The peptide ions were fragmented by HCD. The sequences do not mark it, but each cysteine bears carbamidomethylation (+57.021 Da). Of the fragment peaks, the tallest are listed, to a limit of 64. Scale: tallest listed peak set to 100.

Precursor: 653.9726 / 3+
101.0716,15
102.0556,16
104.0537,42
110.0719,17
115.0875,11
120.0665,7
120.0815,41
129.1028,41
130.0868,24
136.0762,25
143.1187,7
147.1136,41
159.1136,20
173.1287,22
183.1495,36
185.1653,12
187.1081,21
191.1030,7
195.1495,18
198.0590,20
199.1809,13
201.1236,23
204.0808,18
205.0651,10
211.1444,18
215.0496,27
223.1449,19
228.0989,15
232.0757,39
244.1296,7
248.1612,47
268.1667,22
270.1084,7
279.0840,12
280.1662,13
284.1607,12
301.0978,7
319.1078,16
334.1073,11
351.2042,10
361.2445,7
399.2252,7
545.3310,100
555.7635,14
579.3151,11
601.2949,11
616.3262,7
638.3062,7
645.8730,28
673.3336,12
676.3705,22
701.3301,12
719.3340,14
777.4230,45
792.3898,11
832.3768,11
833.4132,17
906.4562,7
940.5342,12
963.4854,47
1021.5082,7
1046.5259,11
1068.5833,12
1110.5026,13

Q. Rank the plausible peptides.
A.
1) ACSVTSLMM[Oxidation]GETMPSITK [firm]

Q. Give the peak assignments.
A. immonium E = 102.06, immonium M = 104.05, y1-H2O = 129.10, y1-NH3 = 130.09, y1 = 147.11, internal SV-CO = 159.11, internal VT-CO = 173.13, internal SV = 187.11, internal VT = 201.12, a2 = 204.08, internal M[Oxidation]G = 205.07, b2 = 232.08, y2 = 248.16, internal MM[Oxidation] = 279.08, b3-H2O = 301.10, b3 = 319.11, internal M[Oxidation]GE = 334.11, y3 = 361.24, internal PSIT = 399.23, y5 = 545.33, y10 2+ = 555.76, y6 = 676.37, b7-H2O = 701.33, b7 = 719.33, y7 = 777.42, b8-H2O = 832.38, y8 = 906.46, y9 = 963.49, y10-CH4SO = 1046.53

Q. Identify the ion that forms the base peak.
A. The annotation at m/z 545.3310 is y5, which stands for the last 5 residues (PSITK), charge 1+.

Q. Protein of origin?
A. Methylmalonate-semialdehyde/malonate-semialdehyde dehydrogenase [acylating], mitochondrial (ALDH6A1, Q02252), residues 148 to 165.

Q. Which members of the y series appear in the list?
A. y1, y2, y3, y5, y6, y7, y8, y9 and y10.